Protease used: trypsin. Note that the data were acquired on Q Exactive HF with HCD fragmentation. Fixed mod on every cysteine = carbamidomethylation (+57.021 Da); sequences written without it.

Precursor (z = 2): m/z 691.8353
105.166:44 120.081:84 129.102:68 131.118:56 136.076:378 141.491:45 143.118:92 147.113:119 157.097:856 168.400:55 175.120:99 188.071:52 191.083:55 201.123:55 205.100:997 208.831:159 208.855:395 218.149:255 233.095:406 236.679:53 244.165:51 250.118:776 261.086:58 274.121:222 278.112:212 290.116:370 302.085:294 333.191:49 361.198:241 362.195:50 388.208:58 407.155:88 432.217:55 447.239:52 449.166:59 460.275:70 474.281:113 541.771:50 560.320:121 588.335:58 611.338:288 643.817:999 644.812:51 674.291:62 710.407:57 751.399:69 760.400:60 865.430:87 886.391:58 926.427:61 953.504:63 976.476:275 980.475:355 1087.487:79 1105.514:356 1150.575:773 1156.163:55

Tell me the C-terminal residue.
That is lysine (K).

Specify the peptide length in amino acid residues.
12 residues.

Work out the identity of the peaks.
147.113: y1 +K; 218.149: y2 +A; 460.275: y4 +EI; 588.335: y5 +Q; 751.399: y6 +Y; 865.430: y7 +N; 980.475: y8 +D; 1150.575: y10 +GL; 233.095: b2 +TM; 290.116: b3 +G; 129.102: y1-H2O; 201.123: y2-NH3; 205.100: a2; 136.076: imm Y

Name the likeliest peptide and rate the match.
TMGLDNYQEIAK - 99%

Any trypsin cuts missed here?
Zero.

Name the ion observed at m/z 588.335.
That peak, m/z 588.335, is y5: the last 5 residues (QEIAK), charge 1+.

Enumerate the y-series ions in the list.
y1, y2, y4, y5, y6, y7, y8 and y10.

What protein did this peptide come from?
AlwI family type II restriction endonuclease (BSQ49_12155, A0A3S6QTC6, Liquorilactobacillus hordei), residues 423 to 434.